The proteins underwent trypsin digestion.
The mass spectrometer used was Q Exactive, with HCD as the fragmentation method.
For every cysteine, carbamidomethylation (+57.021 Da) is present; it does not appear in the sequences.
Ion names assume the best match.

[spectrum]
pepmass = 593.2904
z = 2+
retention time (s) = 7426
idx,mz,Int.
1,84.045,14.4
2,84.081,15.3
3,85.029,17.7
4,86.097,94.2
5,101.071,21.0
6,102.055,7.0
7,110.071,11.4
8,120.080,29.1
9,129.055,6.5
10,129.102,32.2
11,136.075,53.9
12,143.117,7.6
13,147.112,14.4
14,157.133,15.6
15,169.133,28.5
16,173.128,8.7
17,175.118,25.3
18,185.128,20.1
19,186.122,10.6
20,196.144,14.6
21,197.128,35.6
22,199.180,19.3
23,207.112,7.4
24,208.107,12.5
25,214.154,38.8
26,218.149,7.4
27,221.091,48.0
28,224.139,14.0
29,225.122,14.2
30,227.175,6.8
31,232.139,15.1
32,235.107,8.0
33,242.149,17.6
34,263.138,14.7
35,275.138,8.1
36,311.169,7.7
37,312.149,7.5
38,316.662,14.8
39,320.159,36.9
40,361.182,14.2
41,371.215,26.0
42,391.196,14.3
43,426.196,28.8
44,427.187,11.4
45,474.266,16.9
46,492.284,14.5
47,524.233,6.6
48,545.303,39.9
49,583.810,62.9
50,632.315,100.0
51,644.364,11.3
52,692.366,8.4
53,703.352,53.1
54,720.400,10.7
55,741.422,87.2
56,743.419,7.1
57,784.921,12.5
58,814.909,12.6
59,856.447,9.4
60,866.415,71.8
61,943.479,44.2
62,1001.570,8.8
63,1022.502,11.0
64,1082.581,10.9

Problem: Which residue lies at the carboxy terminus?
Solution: Residue: arginine (R).

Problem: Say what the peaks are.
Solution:
m/z 86.097: Imm-L/I
m/z 136.075: Imm-Y
m/z 175.118: y1
m/z 221.091: b2
m/z 316.662: y5 2+
m/z 320.159: b3
m/z 391.196: int GVYA
m/z 632.315: y5
m/z 703.352: y6
m/z 866.415: y7
m/z 1022.502: y9

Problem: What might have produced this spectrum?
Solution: YGVYAPICSR
Match probability: 99%
Alternative assignments: n/a

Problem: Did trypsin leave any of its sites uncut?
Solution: Zero missed sites.